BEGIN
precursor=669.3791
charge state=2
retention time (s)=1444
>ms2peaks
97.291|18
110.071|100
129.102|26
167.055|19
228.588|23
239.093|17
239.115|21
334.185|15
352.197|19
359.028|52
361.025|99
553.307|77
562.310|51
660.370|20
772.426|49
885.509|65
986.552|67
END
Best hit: LTHTLEVAQVAR
Confidence: probable
Calculated monoisotopic mass: 1336.7463 Da | Mass error: -2.0 ppm | Bonds covered: 4 of 11 | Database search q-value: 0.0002 | Protein match: Deoxyguanosinetriphosphate triphosphohydrolase-like protein (CCNA_02087, B8GX62) | Residues: 71-82 | Species: Caulobacter vibrioides | Neutral mass: 1336.744 Da
Peak assignments: 110.071 [Imm-H] | 334.185 [b3-H2O] | 352.197 [b3] | 553.307 [y10-H2O++] | 562.310 [y10++] | 660.370 [precursor-H2O++] | 772.426 [y7] | 885.509 [y8] | 986.552 [y9]

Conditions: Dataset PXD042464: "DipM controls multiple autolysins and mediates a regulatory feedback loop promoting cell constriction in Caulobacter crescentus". The sample was obtained from Caulobacter vibrioides. Experimental condition: strain: NA1000 derivative; material: cells; extract: anti-FLAG co-immunoprecipitation after formaldehyde crosslinking. enzyme=trypsin. Measured on Q Exactive Plus (HCD).